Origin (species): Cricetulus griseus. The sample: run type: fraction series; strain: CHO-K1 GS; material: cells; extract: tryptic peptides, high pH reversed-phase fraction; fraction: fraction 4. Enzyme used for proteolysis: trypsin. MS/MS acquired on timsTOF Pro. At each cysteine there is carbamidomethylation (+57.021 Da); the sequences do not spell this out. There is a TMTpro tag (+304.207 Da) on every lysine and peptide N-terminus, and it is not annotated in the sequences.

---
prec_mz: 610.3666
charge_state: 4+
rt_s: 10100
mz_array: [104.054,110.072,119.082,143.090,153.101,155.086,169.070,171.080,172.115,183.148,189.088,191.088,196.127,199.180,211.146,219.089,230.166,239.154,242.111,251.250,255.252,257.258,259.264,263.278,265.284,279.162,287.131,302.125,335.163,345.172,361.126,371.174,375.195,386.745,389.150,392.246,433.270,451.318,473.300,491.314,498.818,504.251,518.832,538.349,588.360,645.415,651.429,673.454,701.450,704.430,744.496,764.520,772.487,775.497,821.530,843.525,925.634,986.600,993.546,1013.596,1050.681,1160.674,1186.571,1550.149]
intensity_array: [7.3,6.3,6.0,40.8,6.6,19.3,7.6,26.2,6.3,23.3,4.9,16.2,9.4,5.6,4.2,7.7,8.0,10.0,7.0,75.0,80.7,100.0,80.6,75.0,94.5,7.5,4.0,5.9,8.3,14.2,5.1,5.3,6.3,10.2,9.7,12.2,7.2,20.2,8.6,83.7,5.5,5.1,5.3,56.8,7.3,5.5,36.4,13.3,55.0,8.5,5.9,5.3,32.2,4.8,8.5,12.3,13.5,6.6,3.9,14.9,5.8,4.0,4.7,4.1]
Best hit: SVPLAATSMLITQGLISK, 0.99
Molecular formula: C97[13C]14H194N22[15N]4O31S
Error: -4.2 ppm
Share of listed intensity explained: 31%
Cleavages seen: 12 of 17
Source protein: OCIA domain-containing protein 1 (Ociad1, G3IEB4)
Position in protein: 47-64
Species: Cricetulus griseus
Annotated peaks: 451.318: y1; 538.349: y2; 651.429: y3; 764.520: y4; 821.530: y5; 704.430: y10(2+); 392.246: b1; 491.314: b2; 588.360: b3; 701.450: b4; 772.487: b5; 843.525: b6; 473.300: b2-18; 1013.596: b8-18; 673.454: a4; 744.496: a5; 104.054: immonium M